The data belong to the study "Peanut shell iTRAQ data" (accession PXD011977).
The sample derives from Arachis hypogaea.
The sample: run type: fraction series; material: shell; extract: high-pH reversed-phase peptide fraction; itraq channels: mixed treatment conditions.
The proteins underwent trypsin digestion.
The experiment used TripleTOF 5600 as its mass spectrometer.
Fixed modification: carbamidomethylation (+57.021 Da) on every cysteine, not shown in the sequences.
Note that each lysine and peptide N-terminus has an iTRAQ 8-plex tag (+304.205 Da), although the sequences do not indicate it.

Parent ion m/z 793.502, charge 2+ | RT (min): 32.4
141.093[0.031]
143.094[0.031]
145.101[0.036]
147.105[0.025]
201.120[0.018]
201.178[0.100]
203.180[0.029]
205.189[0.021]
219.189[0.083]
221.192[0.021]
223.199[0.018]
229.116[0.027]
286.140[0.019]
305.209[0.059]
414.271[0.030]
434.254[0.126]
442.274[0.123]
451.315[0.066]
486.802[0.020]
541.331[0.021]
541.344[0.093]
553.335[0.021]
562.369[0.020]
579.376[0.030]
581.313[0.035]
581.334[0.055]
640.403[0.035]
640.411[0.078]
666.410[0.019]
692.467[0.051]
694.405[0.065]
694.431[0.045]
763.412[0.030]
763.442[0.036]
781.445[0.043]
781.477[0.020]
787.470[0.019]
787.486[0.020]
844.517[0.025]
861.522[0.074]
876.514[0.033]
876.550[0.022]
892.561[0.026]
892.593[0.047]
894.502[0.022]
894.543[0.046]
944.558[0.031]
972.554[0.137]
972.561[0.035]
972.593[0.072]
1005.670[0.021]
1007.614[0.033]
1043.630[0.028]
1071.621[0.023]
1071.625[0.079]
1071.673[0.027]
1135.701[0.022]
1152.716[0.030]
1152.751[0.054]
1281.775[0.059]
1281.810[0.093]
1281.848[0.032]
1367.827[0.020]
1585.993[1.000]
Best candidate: EFLSIIQK 99%
Matched intensity: 47%
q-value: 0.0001
Order not shown by the fragments: none
Peak annotations:
mz,ion
434.254,b1
451.315,y1
553.335,a2
579.376,y2
581.334,b2
666.410,a3
692.467,y3
694.405,b3
763.442,b4-H2O
781.445,b4
876.514,b5-H2O
892.593,y5
894.543,b5
1005.670,y6
1007.614,b6
1135.701,y7-NH3
1152.716,y7
1585.993,parent